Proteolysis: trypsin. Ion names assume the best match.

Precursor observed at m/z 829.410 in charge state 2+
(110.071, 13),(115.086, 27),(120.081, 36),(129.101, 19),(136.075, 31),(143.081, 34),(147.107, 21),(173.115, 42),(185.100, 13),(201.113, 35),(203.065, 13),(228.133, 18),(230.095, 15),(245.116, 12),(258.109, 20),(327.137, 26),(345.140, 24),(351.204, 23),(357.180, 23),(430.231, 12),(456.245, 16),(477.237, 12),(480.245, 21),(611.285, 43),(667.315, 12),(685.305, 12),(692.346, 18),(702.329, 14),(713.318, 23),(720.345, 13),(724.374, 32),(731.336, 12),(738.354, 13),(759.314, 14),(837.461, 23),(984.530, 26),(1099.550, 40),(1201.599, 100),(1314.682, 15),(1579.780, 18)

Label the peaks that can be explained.
a2 at 115.086; imm(F) at 120.081; b2 at 143.081; b3 at 258.109; b4 at 345.140; y3 at 351.204; int LTDF at 477.237; y4 at 480.245; y5 at 611.285; y12-NH3 2+ at 692.346; y6 at 724.374; y7 at 837.461; y8 at 984.530; y9 at 1099.550

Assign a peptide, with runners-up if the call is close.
{"AADSLTDFLIMEGFK": "99%"}